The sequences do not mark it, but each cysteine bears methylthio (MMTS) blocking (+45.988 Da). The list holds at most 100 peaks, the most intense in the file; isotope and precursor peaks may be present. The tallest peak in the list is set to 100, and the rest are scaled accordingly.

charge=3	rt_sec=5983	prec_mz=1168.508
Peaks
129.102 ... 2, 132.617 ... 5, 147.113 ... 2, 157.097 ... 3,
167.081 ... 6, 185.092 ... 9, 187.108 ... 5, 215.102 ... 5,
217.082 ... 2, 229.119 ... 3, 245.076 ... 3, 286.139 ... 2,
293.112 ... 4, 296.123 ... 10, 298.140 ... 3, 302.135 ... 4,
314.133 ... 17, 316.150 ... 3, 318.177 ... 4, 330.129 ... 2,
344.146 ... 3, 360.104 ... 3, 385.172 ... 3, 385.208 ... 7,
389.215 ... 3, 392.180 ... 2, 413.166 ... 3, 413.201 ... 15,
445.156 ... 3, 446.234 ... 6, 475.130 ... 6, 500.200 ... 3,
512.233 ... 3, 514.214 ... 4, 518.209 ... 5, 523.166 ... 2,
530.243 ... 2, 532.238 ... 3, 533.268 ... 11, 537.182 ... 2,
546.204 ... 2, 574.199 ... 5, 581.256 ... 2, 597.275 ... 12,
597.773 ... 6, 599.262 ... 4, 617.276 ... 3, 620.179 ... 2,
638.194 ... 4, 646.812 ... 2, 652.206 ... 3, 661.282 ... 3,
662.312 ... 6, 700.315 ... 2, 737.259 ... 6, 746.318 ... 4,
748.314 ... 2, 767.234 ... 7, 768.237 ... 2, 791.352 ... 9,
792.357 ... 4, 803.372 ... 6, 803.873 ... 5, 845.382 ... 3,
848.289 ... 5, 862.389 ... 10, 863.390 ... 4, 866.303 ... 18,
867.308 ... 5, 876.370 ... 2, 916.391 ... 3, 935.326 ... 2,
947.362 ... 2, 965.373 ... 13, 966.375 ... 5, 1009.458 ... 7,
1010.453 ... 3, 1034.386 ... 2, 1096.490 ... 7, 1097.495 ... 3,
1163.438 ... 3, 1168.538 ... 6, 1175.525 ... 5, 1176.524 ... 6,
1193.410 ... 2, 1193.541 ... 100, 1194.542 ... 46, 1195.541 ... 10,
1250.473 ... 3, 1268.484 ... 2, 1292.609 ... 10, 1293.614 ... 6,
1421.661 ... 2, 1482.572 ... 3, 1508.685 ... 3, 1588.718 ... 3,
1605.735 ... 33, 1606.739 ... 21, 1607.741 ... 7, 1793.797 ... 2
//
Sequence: VDDDEYEVSESVDVESTPSEVPSFAEESGAGNK, 90%
Mods: none | Molecular formula: C146H219N35O65 | Matched intensity: 87% | Bond coverage: 24 of 32 | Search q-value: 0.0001 | Precursor neutral mass: 3502.502 Da | Order not fixed by the main ion series: V1-D2, S9-S11, V12-D13, V14-T17, G31-N32
Annotation:
147.113  y1+
318.177  y3+
389.215  y4+
446.234  y5+
533.268  y6+
662.312  y7+
791.352  y8+
862.389  y9+
1009.458  y10+
1096.490  y11+
1193.541  y12+
597.275  y12++
1292.609  y13+
646.812  y13++
1421.661  y14+
1508.685  y15+
1605.735  y16+
803.372  y16++
215.102  b2+
330.129  b3+
445.156  b4+
574.199  b5+
737.259  b6+
866.303  b7+
965.373  b8+
1268.484  b11+
1482.572  b13+
129.102  y1-H2O+
1175.525  y12-H2O+
1176.524  y12-NH3+
1588.718  y16-NH3+
845.382  y17-NH3++
848.289  b7-H2O+
947.362  b8-H2O+
1034.386  b9-H2O+
1163.438  b10-H2O+
1250.473  b11-H2O+
187.108  a2+
302.135  a3+
546.204  a5+
157.097  PS-CO internal
167.081  PS-H2O internal
185.092  PS internal
217.082  SE internal
229.119  EV internal
245.076  DE internal
286.139  STP internal
293.112  EY internal
296.123  PSE-H2O internal
298.140  EVS-H2O internal
314.133  PSE internal
316.150  EVS internal
344.146  DVE internal
360.104  DDE internal
392.180  YEV internal
413.201  PSEV internal
475.130  DDDE internal
523.166  DDEY internal
532.238  PSFAE internal
537.182  DEYE internal
661.282  PSFAEE internal
597.773  y12++ M+1
792.357  y8+ M+1
803.873  y16++ M+1
863.390  y9+ M+1
867.308  b7+ M+1
966.375  b8+ M+1
1010.453  y10+ M+1
1097.495  y11+ M+1
1194.542  y12+ M+1
1195.541  y12+ M+2
1293.614  y13+ M+1
1606.739  y16+ M+1
1607.741  y16+ M+2

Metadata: Taxon: Marchantia polymorpha. Enzyme used for proteolysis: trypsin. Tandem mass spectra were obtained on Orbitrap Exploris 480 by means of HCD fragmentation.